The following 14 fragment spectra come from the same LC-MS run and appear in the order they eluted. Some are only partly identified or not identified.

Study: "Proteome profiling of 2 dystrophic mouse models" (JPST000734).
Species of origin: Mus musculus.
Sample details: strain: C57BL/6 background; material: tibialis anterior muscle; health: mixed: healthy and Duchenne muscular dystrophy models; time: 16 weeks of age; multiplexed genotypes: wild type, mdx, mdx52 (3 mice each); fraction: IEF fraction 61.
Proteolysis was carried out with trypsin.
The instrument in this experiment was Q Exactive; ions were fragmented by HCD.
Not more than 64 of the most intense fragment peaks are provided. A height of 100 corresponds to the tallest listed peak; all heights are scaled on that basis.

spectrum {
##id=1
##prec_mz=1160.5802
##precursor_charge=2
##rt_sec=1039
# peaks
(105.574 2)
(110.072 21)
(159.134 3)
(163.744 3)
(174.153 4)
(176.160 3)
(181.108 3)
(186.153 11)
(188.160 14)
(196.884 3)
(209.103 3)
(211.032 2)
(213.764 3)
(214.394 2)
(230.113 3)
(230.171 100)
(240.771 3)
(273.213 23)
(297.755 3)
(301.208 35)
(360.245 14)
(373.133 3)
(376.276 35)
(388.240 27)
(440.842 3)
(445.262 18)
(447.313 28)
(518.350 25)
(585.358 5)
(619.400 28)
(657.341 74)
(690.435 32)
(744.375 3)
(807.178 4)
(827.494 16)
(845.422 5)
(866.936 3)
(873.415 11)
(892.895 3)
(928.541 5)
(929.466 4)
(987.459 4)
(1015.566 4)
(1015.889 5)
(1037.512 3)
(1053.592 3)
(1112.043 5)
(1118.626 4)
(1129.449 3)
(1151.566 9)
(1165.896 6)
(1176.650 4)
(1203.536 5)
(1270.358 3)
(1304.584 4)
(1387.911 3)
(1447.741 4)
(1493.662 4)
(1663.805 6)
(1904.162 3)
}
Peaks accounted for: {"110.072": "Imm-H", "181.108": "HA-CO internal", "209.103": "HA internal", "230.171": "tag ion", "273.213": "a1+", "301.208": "b1+", "360.245": "a2+", "376.276": "y1+", "388.240": "b2+", "445.262": "b3+", "447.313": "y2+", "518.350": "y3+", "619.400": "y4+", "657.341": "b5+", "690.435": "y5+", "744.375": "b6+", "827.494": "y6+", "845.422": "a7+", "873.415": "b7+", "892.895": "b16-NH3++", "928.541": "y7+", "987.459": "b8+", "1015.566": "y8+", "1151.566": "p-NH3++", "1203.536": "b10+", "1304.584": "b11+"}
Likeliest peptide: (tmt)-ASGPDSENSETSTHATAAK(tmt) picked at isotope +1 (prob. 99%)
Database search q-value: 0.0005

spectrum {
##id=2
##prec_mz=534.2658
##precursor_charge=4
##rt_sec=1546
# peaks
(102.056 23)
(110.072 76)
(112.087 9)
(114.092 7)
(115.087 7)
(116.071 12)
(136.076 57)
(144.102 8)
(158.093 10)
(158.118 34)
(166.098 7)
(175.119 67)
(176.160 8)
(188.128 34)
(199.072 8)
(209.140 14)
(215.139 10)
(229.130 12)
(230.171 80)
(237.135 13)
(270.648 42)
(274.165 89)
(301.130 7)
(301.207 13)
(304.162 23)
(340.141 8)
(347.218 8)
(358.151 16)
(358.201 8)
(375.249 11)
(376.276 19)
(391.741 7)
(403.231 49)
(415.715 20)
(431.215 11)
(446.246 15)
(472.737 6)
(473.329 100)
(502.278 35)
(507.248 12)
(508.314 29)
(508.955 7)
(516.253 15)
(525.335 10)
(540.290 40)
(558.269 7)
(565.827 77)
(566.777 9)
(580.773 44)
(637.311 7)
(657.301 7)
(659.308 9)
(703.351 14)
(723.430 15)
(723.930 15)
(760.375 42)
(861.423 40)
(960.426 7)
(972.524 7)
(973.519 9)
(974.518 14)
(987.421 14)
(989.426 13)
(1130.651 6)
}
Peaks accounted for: {"102.056": "Imm-E", "110.072": "Imm-H", "112.087": "Imm-R-NH3", "136.076": "Imm-Y", "158.093": "y1-NH3+", "175.119": "y1+", "209.140": "HV-CO internal", "215.139": "IT internal", "230.171": "tag ion", "237.135": "HV internal", "270.648": "y4++", "301.130": "YH internal", "304.162": "y2+", "358.151": "GYH internal", "358.201": "b4++", "403.231": "y3+", "415.715": "b5++", "431.215": "y7++", "472.737": "b7++", "507.248": "b8-H2O++", "516.253": "b8++", "540.290": "y4+", "580.773": "b9++", "637.311": "b10++", "703.351": "y5+", "760.375": "y6+", "861.423": "y7+"}
Likeliest peptide: (tmt)-RP(ox)TDDGGSEITGYHVER (prob. 70%)

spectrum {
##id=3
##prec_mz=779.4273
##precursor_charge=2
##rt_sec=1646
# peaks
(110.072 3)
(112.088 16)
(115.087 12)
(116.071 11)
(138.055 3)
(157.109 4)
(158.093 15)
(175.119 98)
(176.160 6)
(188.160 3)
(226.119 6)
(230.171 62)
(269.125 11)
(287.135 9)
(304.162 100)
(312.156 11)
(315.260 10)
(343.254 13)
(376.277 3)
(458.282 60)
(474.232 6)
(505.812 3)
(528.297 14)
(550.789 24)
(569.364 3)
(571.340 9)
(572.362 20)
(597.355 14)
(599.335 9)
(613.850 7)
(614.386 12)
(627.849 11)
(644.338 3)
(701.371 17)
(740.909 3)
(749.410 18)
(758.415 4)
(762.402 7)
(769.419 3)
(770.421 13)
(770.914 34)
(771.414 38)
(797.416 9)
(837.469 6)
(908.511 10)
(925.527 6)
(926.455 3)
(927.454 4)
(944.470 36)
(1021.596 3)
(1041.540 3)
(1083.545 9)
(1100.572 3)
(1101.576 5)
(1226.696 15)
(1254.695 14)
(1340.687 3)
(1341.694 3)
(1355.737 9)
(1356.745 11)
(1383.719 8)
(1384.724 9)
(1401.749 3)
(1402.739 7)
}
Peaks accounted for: {"112.088": "Imm-R-NH3", "157.109": "y1-H2O+", "158.093": "y1-NH3+", "175.119": "y1+", "230.171": "tag ion", "287.135": "y2-NH3+", "304.162": "y2+", "312.156": "PE(me)A internal", "315.260": "a1+", "343.254": "b1+", "458.282": "b2+", "550.789": "y9++", "597.355": "b3-NH3+", "614.386": "b3+", "627.849": "b9++", "770.421": "p-H2O++", "770.914": "p-NH3++", "771.414": "p-NH3++ iso1", "837.469": "b5-NH3+", "908.511": "b6-NH3+", "925.527": "b6+", "926.455": "y8-H2O+", "927.454": "y8-H2O+ iso1", "944.470": "y8+", "1021.596": "b7-NH3+", "1083.545": "y9-NH3+", "1100.572": "y9+", "1226.696": "a9+", "1254.695": "b9+"}
Likeliest peptide: (tmt)-IDRPE(me)AISEER (prob. 90%)
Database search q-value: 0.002

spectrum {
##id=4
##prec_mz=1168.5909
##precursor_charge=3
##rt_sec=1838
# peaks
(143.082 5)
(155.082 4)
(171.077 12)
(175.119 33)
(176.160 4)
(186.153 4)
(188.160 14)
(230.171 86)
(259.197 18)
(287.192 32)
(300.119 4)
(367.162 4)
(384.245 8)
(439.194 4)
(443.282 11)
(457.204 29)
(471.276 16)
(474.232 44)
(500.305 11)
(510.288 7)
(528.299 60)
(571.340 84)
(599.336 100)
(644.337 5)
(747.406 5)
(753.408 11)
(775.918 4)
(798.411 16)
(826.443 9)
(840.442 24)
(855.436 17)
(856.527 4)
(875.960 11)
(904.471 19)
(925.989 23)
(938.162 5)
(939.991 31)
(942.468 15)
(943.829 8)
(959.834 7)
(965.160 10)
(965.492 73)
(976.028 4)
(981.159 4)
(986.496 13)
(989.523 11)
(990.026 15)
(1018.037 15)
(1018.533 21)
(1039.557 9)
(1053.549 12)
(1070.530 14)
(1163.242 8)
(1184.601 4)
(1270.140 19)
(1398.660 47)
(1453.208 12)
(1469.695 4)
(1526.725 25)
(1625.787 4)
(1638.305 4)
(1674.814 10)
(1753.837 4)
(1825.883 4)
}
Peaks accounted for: {"143.082": "P(ox)G-CO internal", "155.082": "PG internal", "171.077": "P(ox)G internal", "175.119": "y1+", "230.171": "tag ion", "259.197": "a1+", "287.192": "b1+", "300.119": "P(ox)GE internal", "367.162": "PGPD internal", "384.245": "b2+", "443.282": "a3+", "457.204": "y4-NH3+", "471.276": "b3+", "474.232": "y4+", "500.305": "a4+", "510.288": "b4-H2O+", "528.299": "b4+", "571.340": "a5+", "599.336": "b5+", "644.337": "y6+", "747.406": "b12++", "753.408": "b7+", "775.918": "b13++", "798.411": "y8+", "840.442": "b14++", "855.436": "y9+", "875.960": "b15++", "904.471": "b16++", "939.991": "b17++", "942.468": "y10+", "965.492": "b9+", "989.523": "b18++", "990.026": "b18++ iso1", "1018.037": "b19++", "1018.533": "b19++ iso1", "1053.549": "b20++", "1070.530": "y12+", "1184.601": "y25++", "1270.140": "y27++", "1398.660": "y16+", "1453.208": "y31++", "1469.695": "y17+", "1526.725": "y18+", "1625.787": "y19+", "1753.837": "y21+"}
Likeliest peptide: (tmt)-GPSGAPGPDGNK(tmt)GEAGAVGAP(ox)GSAGASGPGGLP(ox)GER (prob. 70%)

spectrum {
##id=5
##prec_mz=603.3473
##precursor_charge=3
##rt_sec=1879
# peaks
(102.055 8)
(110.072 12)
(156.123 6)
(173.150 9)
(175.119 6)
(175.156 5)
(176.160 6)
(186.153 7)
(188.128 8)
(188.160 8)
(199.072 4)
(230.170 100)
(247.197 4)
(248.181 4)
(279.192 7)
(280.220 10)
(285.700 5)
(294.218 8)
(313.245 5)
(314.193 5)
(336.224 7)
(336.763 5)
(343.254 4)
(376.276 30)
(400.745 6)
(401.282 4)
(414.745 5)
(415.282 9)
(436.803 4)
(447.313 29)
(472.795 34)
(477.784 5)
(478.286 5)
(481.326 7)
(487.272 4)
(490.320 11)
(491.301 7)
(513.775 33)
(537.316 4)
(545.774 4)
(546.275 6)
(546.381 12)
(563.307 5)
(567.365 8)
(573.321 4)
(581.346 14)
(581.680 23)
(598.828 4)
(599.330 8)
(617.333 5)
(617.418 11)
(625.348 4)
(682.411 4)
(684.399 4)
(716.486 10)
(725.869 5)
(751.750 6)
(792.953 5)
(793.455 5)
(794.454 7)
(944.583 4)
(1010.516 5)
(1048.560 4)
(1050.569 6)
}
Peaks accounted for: {"102.055": "Imm-E", "230.170": "tag ion", "285.700": "b3++", "343.254": "b1+", "376.276": "y1+", "414.745": "b5++", "447.313": "y2+", "545.774": "b7++", "546.275": "b7++ iso1", "546.381": "y3+", "581.346": "p-CH4SO+++", "581.680": "p-CH4SO+++ iso1", "617.418": "y4+", "682.411": "b4-NH3+", "716.486": "y5+"}
Likeliest peptide: (tmt)-LAREEM(ox)DVAVAK(tmt) picked at isotope +2 (prob. 99%)
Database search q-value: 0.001

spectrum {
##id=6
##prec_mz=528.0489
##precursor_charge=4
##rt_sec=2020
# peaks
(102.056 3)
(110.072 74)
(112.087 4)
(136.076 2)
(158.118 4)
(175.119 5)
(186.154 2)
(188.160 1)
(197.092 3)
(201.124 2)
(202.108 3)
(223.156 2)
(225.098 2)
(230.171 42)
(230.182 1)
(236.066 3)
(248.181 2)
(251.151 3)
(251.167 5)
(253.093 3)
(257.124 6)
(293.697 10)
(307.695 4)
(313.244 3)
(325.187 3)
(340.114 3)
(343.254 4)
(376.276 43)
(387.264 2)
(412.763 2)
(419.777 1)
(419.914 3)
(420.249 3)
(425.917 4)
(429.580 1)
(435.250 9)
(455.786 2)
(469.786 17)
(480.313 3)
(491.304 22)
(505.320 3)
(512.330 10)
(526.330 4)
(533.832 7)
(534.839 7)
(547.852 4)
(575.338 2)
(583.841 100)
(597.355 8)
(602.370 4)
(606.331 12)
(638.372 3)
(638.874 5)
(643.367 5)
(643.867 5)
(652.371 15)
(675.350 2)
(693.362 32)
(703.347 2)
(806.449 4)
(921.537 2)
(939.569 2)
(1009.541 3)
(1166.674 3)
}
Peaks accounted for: {"110.072": "Imm-H", "112.087": "Imm-R-NH3", "201.124": "LS internal", "223.156": "HL-CO internal", "225.098": "DH-CO internal", "230.171": "tag ion", "251.151": "HL internal", "253.093": "DH internal", "307.695": "b2++", "325.187": "PLN internal", "376.276": "y1+", "412.763": "b4++", "435.250": "b8+++", "469.786": "b5++", "491.304": "y2+", "526.330": "b6++", "583.841": "b7++", "597.355": "b2-NH3+", "606.331": "y3+", "643.367": "b8-H2O++", "643.867": "b8-H2O++ iso1", "652.371": "b8++", "675.350": "y4-H2O+", "693.362": "y4+", "806.449": "y5+", "921.537": "b5-NH3+", "1166.674": "b7+"}
Likeliest peptide: (tmt)-RK(succ)PLNIDHLSDDK(tmt) (prob. 85%)
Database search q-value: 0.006

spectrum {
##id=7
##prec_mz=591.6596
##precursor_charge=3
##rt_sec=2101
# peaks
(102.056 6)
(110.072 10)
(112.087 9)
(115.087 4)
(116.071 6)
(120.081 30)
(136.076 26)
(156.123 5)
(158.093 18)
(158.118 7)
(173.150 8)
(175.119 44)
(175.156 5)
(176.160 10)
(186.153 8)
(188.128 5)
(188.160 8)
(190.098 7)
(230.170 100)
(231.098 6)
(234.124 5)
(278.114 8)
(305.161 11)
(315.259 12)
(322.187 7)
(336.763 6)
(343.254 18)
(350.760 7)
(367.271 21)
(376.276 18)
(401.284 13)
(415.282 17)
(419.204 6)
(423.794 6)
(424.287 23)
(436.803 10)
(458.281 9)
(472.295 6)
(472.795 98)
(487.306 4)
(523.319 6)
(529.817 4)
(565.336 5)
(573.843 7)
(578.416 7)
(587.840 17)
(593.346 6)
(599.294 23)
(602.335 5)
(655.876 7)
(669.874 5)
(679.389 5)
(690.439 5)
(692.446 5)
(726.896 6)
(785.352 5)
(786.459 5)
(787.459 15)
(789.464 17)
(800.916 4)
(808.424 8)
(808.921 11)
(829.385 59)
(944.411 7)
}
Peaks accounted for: {"102.056": "Imm-E", "112.087": "Imm-R-NH3", "120.081": "Imm-F", "136.076": "Imm-Y", "158.093": "y1-NH3+", "175.119": "y1+", "230.170": "tag ion", "231.098": "TE internal", "278.114": "YN internal", "305.161": "y2-NH3+", "315.259": "a1+", "322.187": "y2+", "343.254": "b1+", "350.760": "b2++", "415.282": "b3++", "419.204": "y3-NH3+", "472.795": "b4++", "487.306": "K(tmt)E internal", "523.319": "b5++", "587.840": "b6++", "599.294": "y4+", "602.335": "K(tmt)EN(deam) internal", "829.385": "y6+", "944.411": "y7+"}
Likeliest peptide: (tmt)-LK(tmt)EN(deam)TEYNFR (prob. 99%)
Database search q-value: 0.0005

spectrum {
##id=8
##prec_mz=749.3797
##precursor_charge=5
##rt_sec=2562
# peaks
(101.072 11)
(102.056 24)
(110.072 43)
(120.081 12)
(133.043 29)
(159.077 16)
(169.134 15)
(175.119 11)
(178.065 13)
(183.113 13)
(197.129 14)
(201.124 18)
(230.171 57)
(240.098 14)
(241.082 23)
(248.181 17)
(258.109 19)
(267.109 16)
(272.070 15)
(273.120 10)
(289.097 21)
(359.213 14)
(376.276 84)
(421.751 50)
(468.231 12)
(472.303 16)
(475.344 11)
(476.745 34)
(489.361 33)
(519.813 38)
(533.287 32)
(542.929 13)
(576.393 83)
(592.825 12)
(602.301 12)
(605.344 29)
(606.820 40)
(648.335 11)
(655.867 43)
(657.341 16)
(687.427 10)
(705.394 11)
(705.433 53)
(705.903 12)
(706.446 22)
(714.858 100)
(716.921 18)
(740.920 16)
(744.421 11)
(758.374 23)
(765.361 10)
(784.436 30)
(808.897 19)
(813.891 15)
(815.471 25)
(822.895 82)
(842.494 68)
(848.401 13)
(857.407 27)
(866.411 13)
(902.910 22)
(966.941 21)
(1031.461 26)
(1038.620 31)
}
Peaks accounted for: {"101.072": "Imm-Q", "102.056": "Imm-E", "110.072": "Imm-H", "120.081": "Imm-F", "133.043": "Imm-C(cam)", "159.077": "SA internal", "169.134": "PV-CO internal", "183.113": "IS-H2O internal", "197.129": "PV internal", "201.124": "IS internal", "230.171": "tag ion", "240.098": "QE-H2O internal", "258.109": "QE internal", "267.109": "HE internal", "273.120": "TGN internal", "289.097": "C(cam)Q internal", "359.213": "b1+", "376.276": "y1+", "421.751": "y5++", "468.231": "b6-NH3++", "476.745": "b6++", "489.361": "y2+", "519.813": "y7++", "533.287": "b7++", "576.393": "y3+", "605.344": "y9++", "606.820": "b8++", "648.335": "b9-H2O++", "655.867": "y10++", "657.341": "b9++", "687.427": "y4-H2O+", "705.433": "y4+", "714.858": "b10++", "740.920": "y12++", "758.374": "b11++", "784.436": "y13++", "813.891": "b12-H2O++", "822.895": "b12++", "842.494": "y5+", "902.910": "b13++", "966.941": "b14++", "1031.461": "b15++", "1038.620": "y7+"}
Likeliest peptide: (tmt)-EHGRNELFTDSEC(cam)QEISAVTGNPVHESLK(tmt) picked at isotope +1 (prob. 99%)
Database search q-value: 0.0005

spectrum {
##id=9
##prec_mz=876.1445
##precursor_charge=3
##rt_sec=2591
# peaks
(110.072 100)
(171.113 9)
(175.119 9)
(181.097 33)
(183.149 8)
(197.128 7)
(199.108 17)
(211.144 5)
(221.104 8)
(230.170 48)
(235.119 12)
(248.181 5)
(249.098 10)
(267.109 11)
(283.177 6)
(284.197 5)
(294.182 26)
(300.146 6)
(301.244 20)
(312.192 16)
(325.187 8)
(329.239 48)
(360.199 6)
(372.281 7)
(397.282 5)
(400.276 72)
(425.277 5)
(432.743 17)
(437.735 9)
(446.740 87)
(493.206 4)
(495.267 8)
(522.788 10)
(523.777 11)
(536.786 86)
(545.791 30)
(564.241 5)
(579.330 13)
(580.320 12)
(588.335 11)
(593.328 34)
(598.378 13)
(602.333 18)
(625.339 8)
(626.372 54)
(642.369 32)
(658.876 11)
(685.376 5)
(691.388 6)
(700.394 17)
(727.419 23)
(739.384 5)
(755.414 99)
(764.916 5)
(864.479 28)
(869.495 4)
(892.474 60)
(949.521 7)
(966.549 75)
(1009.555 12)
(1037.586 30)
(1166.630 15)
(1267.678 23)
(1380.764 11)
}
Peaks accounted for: {"110.072": "Imm-H", "171.113": "PT-CO internal", "175.119": "y1+", "181.097": "PT-H2O internal", "183.149": "PL-CO internal", "199.108": "PT internal", "211.144": "PL internal", "230.170": "tag ion", "235.119": "HP internal", "249.098": "EH-H2O internal", "267.109": "EH internal", "294.182": "PTL-H2O internal", "301.244": "a1+", "312.192": "PTL internal", "325.187": "PLN internal", "329.239": "b1+", "360.199": "y3+", "372.281": "a2+", "400.276": "b2+", "425.277": "PTLL internal", "437.735": "b6-H2O++", "446.740": "b6++", "493.206": "PEEH internal", "495.267": "b7++", "536.786": "b8-H2O++", "545.791": "b8++", "593.328": "b9-H2O++", "598.378": "a4+", "602.333": "b9++", "626.372": "b4+", "658.876": "b10++", "700.394": "b11-H2O++", "727.419": "a5+", "755.414": "b5+", "764.916": "b12-H2O++", "864.479": "a6+", "892.474": "b6+"}
Likeliest peptide: (tmt)-VAPEEHPTLLTEAPLNPK(succ)ANR (prob. 75%)

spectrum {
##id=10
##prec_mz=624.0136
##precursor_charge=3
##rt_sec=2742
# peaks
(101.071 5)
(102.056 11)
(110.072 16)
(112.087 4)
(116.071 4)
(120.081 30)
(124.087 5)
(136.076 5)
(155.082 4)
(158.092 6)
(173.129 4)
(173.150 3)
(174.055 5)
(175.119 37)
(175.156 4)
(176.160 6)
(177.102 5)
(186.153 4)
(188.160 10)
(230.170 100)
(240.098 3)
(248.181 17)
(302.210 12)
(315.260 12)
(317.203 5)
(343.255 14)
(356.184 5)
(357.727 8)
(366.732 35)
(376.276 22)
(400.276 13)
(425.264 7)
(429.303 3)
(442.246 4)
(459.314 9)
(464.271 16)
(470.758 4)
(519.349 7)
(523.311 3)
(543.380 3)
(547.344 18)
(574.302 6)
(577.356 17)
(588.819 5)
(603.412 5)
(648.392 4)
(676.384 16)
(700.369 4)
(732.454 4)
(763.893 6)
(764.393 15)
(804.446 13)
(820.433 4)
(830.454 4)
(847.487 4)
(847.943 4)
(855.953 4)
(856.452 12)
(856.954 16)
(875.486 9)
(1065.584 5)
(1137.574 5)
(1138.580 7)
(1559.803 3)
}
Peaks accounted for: {"101.071": "Imm-Q", "102.056": "Imm-E", "112.087": "Imm-R-NH3", "120.081": "Imm-F", "158.092": "y1-NH3+", "175.119": "y1+", "230.170": "tag ion", "302.210": "y3++", "315.260": "a1+", "343.255": "b1+", "357.727": "y4-H2O++", "366.732": "y4++", "400.276": "b2+", "429.303": "AK(tmt) internal", "519.349": "a3+", "547.344": "b3+", "588.819": "y8-NH3++", "603.412": "y3+", "648.392": "a4+", "676.384": "b4+", "732.454": "y4+", "763.893": "y11++", "764.393": "y11++ iso1", "804.446": "b5+", "830.454": "y5-NH3+", "847.487": "y5+", "875.486": "b6+", "1065.584": "y7+", "1137.574": "b8+", "1138.580": "b8+ iso1"}
Likeliest peptide: (tmt)-LGFEQAFDEAK(tmt)R picked at isotope +1 (prob. 99%)
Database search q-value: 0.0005

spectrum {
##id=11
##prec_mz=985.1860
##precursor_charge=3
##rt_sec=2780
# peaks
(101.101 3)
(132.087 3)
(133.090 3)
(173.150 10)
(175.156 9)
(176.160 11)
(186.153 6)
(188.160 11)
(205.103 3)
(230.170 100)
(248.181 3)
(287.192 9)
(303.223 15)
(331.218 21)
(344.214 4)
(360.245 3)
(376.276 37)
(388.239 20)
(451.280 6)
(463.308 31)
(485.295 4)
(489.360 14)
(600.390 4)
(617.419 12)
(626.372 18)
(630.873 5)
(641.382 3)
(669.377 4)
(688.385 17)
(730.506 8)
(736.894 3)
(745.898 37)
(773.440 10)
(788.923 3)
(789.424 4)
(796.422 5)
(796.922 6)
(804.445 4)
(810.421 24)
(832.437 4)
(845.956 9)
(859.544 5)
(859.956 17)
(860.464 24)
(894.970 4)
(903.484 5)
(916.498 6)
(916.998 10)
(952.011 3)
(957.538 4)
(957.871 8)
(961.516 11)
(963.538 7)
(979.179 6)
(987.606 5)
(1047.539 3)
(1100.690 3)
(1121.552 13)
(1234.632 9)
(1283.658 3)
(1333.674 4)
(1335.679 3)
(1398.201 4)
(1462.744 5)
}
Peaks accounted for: {"230.170": "tag ion", "303.223": "a1+", "331.218": "b1+", "360.245": "a2+", "376.276": "y1+", "388.239": "b2+", "463.308": "y2+", "485.295": "b3+", "626.372": "y3+", "630.873": "b8++", "641.382": "a5+", "669.377": "b5+", "688.385": "b9++", "736.894": "b10-H2O++", "745.898": "b10++", "773.440": "y4+", "804.445": "a6+", "810.421": "b11++", "832.437": "b6+", "859.956": "b12++", "860.464": "b12++ iso1", "903.484": "b7+", "916.498": "b13++", "916.998": "b13++ iso1", "961.516": "y6+", "979.179": "p-NH3+++", "1121.552": "y7+", "1234.632": "y8+", "1462.744": "y10+"}
Likeliest peptide: (tmt)-TGPPSYAK(tmt)DDEVIC(cam)TSFYSK(tmt) picked at isotope +1 (prob. 99%)
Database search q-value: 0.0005

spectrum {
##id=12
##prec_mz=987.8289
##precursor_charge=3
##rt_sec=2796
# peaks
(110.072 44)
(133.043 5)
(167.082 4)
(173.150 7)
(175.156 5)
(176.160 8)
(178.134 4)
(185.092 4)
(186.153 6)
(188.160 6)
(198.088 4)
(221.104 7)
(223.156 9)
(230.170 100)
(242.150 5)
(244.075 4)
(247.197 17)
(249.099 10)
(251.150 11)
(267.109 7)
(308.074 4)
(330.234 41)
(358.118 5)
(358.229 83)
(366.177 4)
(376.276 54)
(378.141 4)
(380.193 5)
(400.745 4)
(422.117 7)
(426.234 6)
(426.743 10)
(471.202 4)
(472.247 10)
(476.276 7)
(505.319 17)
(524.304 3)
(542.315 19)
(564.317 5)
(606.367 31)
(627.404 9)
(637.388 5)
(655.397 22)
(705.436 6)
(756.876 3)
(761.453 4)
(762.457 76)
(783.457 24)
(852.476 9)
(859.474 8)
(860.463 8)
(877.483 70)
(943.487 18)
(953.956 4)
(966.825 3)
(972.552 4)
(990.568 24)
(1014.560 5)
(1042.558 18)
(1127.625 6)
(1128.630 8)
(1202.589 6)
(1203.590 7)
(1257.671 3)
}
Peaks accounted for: {"110.072": "Imm-H", "133.043": "Imm-C(cam)", "167.082": "PS-H2O internal", "185.092": "PS internal", "223.156": "HL-CO internal", "230.170": "tag ion", "242.150": "IQ internal", "249.099": "EH-H2O internal", "251.150": "HL internal", "267.109": "EH internal", "308.074": "C(cam)M(ox) internal", "330.234": "a1+", "358.229": "b1+", "366.177": "HLN(deam) internal", "376.276": "y1+", "380.193": "EHL internal", "422.117": "C(cam)M(ox)N internal", "426.234": "PSIQ internal", "505.319": "y2+", "524.304": "b3-H2O+", "542.315": "b3+", "564.317": "y8++", "606.367": "y3+", "627.404": "a4+", "637.388": "b4-H2O+", "655.397": "b4+", "705.436": "y4+", "762.457": "y5+", "783.457": "b5+", "859.474": "y6-H2O+", "860.463": "y6-NH3+", "877.483": "y6+", "943.487": "b6+", "972.552": "y7-H2O+", "990.568": "y7+", "1014.560": "a7+", "1042.558": "b7+", "1127.625": "y8+", "1128.630": "y8+ iso1", "1202.589": "b8+", "1203.590": "b8+ iso1"}
Likeliest peptide: (tmt)-QPSIQC(cam)VC(cam)M(ox)NLQEHLN(deam)GVTEK(tmt) picked at isotope +1 (prob. 90%)

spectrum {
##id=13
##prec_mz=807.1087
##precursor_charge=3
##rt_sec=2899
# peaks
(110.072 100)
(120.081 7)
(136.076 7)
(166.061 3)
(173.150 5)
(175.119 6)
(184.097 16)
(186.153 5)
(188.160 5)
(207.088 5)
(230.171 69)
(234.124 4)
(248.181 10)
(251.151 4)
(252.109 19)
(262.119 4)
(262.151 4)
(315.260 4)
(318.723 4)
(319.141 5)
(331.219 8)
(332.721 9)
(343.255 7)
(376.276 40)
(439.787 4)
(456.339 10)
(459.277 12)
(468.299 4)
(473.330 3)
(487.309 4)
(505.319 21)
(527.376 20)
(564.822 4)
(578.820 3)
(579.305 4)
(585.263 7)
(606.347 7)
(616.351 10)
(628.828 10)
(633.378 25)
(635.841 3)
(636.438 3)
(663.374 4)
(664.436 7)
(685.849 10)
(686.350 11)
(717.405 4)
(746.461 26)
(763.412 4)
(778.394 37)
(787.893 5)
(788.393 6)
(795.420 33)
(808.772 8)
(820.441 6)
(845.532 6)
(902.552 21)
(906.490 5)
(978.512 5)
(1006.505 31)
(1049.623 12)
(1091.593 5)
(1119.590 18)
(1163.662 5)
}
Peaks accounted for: {"110.072": "Imm-H", "120.081": "Imm-F", "230.171": "tag ion", "234.124": "NF-CO internal", "251.151": "IH internal", "252.109": "HN internal", "262.119": "NF internal", "319.141": "NFG internal", "331.219": "b1+", "376.276": "y1+", "459.277": "b2+", "487.309": "y2-H2O+", "505.319": "y2+", "606.347": "b3+", "616.351": "y3-NH3+", "628.828": "b8++", "633.378": "y3+", "685.849": "b9++", "686.350": "b9++ iso1", "746.461": "y4+", "778.394": "b5+", "787.893": "b11++", "788.393": "b11++ iso1", "845.532": "y5+", "902.552": "y6+", "978.512": "a6+", "1006.505": "b6+", "1049.623": "y7+", "1091.593": "a7+", "1119.590": "b7+", "1163.662": "y8+"}
Likeliest peptide: (tmt)-TQFGDK(succ)IHNFGVIQEK(tmt) (prob. 90%)
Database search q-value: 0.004

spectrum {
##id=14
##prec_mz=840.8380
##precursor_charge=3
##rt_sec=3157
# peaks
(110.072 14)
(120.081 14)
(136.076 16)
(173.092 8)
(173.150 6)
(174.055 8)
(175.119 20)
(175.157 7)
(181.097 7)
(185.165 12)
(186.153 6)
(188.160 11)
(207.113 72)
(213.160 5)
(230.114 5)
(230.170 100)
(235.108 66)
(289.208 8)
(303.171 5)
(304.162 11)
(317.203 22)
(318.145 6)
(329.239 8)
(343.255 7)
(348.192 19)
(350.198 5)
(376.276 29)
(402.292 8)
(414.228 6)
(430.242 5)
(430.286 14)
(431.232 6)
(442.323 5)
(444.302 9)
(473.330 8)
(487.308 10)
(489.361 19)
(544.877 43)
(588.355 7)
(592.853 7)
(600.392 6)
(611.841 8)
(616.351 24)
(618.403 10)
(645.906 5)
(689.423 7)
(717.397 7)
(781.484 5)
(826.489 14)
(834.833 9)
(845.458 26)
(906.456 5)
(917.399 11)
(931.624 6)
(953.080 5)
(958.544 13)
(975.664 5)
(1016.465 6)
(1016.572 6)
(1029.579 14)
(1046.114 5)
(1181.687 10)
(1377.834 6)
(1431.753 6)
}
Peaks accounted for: {"230.170": "tag ion", "289.208": "a1+", "317.203": "b1+", "376.276": "y1+", "402.292": "a2+", "430.286": "b2+", "487.308": "b3+", "489.361": "y2+", "544.877": "y5++", "588.355": "a4+", "600.392": "y3-H2O+", "616.351": "b4+", "618.403": "y3+", "645.906": "y7++", "689.423": "y8++", "717.397": "b5+", "781.484": "y10++", "834.833": "p-NH3+++", "845.458": "b6+", "958.544": "b7+", "975.664": "y4+", "1029.579": "b8+", "1377.834": "y8+", "1431.753": "b12+"}
Likeliest peptide: (tmt)-SLGETQLALSSDLK(tmt)ELK(tmt) picked at isotope +1 (prob. 99%)
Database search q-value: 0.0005